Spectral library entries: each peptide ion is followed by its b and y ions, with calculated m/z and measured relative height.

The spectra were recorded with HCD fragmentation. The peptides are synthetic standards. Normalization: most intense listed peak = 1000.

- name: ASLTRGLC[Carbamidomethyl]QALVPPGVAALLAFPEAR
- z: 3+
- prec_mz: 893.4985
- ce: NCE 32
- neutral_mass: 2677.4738
Peak,mass,Rel. Int.,Ion
1,159.076,19,b2+
2,175.119,107,y1+
3,246.156,177,y2+
4,472.251,270,y4+
5,494.256,151,b9++
6,529.774,226,b10++
7,586.316,59,b11++
8,619.320,356,y5+
9,635.850,63,b12++
10,656.375,217,y13++
11,684.377,119,b13++
12,690.357,486,y6+
13,704.901,1000,y14++
14,754.435,17,y15++
15,761.414,35,b15++
16,803.441,346,y7+
17,810.948,31,b16++
18,846.467,33,b17++
19,859.445,35,b8+
20,881.985,47,b18++
21,916.525,215,y8+
22,938.527,22,b19++
23,987.562,208,y9+
24,1058.599,276,y10+
25,1171.625,107,b11+
26,1214.689,62,y12+
27,1270.694,417,b12+
28,1311.742,727,y13+
29,1367.746,341,b13+
30,1408.795,260,y14+

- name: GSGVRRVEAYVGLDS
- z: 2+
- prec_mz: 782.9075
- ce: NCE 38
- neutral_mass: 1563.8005
Peak,mass,Rel. Int.,Ion
1,106.050,64,y1+
2,145.061,29,b2+
3,202.082,16,b3+
4,221.077,307,y2+
5,301.151,25,b4+
6,391.182,30,y4+
7,421.236,381,b8++
8,456.754,127,b9++
9,457.252,83,b5+
10,490.251,37,y5+
11,538.286,298,b10++
12,587.820,116,b11++
13,613.353,33,b6+
14,616.331,394,b12++
15,672.873,97,b13++
16,682.370,27,y12++
17,710.881,44,y13++
18,730.386,1000,b14++
19,754.397,30,y14++
20,841.464,30,b8+
21,912.501,33,b9+
22,1075.564,27,b10+
23,1108.563,40,y10+
24,1231.654,33,b12+

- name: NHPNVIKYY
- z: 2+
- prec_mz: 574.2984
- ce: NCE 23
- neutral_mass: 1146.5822
Peak,mass,Rel. Int.,Ion
1,182.081,43,y1+
2,252.109,1000,b2+
3,338.182,4,b6++
4,345.145,479,y2+
5,349.162,10,b3+
6,402.230,30,b7++
7,448.747,44,y7++
8,463.205,13,b4+
9,473.239,167,y3+
10,483.761,656,b8++
11,517.277,97,y8++
12,562.273,123,b5+
13,586.324,42,y4+
14,675.357,357,b6+
15,685.392,9,y5+
16,799.435,18,y6+
17,803.452,338,b7+
18,896.488,694,y7+
19,966.516,13,b8+

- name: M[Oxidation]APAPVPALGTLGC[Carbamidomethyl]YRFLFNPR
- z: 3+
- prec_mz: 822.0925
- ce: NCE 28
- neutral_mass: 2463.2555
Peak,mass,Rel. Int.,Ion
1,175.119,26,y1+
2,219.080,343,b2+
3,316.133,85,b3+
4,387.170,178,b4+
5,583.291,105,b6+
6,800.906,103,y13++
7,857.448,38,y14++
8,892.967,46,y15++
9,941.493,1000,y16++
10,991.027,49,y17++
11,1039.554,936,y18++
12,1075.072,101,y19++
13,1123.599,789,y20++
14,1159.117,35,y21++

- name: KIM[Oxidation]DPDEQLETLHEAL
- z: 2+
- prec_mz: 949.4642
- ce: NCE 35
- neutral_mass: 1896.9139
Peak,mass,Rel. Int.,Ion
1,242.186,173,b2+
2,389.222,197,b3+
3,469.241,1000,y4+
4,487.218,199,b8++
5,504.249,855,b4+
6,543.760,163,b9++
7,582.325,109,y5+
8,658.806,192,b11++
9,683.372,193,y6+
10,716.328,163,b6+
11,783.877,226,b13++
12,812.415,190,y7+
13,845.371,181,b7+
14,848.398,225,b14++
15,973.430,326,b8+
16,1086.514,168,b9+
17,1215.556,182,b10+
18,1316.604,146,b11+
19,1394.680,275,y12+

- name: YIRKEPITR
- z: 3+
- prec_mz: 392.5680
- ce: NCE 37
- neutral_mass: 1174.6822
Peak,mass,Rel. Int.,Ion
1,175.119,543,y1+
2,243.655,202,y4++
3,276.167,659,y2+
4,281.179,12,b4++
5,345.700,145,b5++
6,372.224,47,y6++
7,389.251,598,y3+
8,394.227,24,b6++
9,433.256,167,b3+
10,450.275,342,y7++
11,450.769,99,b7++
12,486.303,1000,y4+
13,506.817,409,y8++
14,561.351,272,b4+
15,615.346,76,y5+
16,690.393,110,b5+
17,743.441,105,y6+